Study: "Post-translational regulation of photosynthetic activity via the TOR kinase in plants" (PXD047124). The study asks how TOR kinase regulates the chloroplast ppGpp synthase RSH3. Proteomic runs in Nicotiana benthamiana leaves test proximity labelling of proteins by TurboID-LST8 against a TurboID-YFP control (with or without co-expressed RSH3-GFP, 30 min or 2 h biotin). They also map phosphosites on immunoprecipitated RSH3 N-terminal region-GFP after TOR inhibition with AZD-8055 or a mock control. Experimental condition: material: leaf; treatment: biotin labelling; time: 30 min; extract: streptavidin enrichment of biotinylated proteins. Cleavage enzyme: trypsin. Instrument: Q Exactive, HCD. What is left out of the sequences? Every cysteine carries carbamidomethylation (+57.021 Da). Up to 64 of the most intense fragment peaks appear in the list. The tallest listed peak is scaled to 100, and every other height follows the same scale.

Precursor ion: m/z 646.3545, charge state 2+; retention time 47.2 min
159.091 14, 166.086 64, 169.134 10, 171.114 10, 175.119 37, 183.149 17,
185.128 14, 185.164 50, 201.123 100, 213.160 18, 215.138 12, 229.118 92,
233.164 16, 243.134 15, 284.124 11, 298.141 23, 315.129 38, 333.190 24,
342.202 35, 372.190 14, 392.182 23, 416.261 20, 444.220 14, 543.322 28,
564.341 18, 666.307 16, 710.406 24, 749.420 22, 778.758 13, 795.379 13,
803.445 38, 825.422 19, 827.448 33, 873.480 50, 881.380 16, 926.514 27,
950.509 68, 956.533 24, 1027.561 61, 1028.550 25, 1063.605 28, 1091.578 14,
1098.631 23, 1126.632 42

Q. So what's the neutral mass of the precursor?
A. 1290.694 Da. Working: subtract the proton mass 1.00728 from the m/z, then multiply by 2.

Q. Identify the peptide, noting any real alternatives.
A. DLLFVRPDAVF
Confidence in the match: 99%

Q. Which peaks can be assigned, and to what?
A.
166.09	y(1)
171.11	int. AV
201.12	a(2)
229.12	b(2)
284.12	int. PDA
342.20	b(3)
803.45	y(7)
950.51	y(8)
956.53	b(8)
1027.56	b(9)
1063.61	y(9)
1098.63	a(10)
1126.63	b(10)